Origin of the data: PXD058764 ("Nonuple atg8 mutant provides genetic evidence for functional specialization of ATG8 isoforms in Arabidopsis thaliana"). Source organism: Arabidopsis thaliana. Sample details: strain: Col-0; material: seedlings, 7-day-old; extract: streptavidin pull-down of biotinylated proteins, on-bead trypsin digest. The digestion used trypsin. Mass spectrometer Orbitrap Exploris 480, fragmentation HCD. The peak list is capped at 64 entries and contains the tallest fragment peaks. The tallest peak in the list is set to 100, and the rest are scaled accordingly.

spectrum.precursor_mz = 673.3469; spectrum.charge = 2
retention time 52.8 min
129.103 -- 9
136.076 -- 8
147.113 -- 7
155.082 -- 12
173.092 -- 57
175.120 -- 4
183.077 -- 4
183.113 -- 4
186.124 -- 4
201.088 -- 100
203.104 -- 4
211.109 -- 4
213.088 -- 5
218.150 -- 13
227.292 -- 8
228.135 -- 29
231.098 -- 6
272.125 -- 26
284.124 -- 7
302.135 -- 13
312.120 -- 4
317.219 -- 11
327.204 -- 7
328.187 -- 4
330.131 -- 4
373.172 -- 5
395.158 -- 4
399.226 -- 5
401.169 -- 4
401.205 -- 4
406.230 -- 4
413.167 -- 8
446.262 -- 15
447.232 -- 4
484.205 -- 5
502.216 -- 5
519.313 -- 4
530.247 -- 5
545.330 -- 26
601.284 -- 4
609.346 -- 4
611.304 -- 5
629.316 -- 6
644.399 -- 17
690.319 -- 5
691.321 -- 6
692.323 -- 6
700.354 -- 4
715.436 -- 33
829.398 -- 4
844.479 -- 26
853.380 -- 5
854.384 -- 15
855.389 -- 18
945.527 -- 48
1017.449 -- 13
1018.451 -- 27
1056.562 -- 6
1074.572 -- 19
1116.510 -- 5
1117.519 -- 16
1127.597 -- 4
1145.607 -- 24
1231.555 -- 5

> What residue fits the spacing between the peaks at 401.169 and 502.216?
The step is 101.047; threonine (T) has residue mass 101.048 and matches it.

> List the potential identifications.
{"AEAETEAVVEVAK": 0.99}

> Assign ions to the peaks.
129.103 y1-18
147.113 y1
173.092 a2
183.077 b2-18
201.088 b2
203.104 int. ET-28
213.088 int. ET-18
218.150 y2
231.098 int. ET
272.125 b3
284.124 int. AET-18
302.135 int. AET
312.120 int. EAE-18
317.219 y3
328.187 int. VVE
330.131 int. EAE
373.172 a4
399.226 int. EAVV
401.169 b4
401.205 int. TEAV
446.262 y4
484.205 b5-18
502.216 b5
545.330 y5
629.316 y12-17^2
644.399 y6
715.436 y7
844.479 y8
945.527 y9
1056.562 y10-18
1074.572 y10
1127.597 y11-18
1145.607 y11

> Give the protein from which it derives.
Probable nucleolar protein 5-2 (NOP5-2, Q9MAB3), residues 485 to 497 (shared; other genes: 1).

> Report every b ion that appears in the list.
b2, b3, b4 and b5.

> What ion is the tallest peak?
Ion b2 is the peak at m/z 201.088: the first 2 residues (AE), charge 1+.

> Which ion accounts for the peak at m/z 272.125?
The ion observed at m/z 272.125 is b3. It represents the first 3 residues (AEA), charge 1+.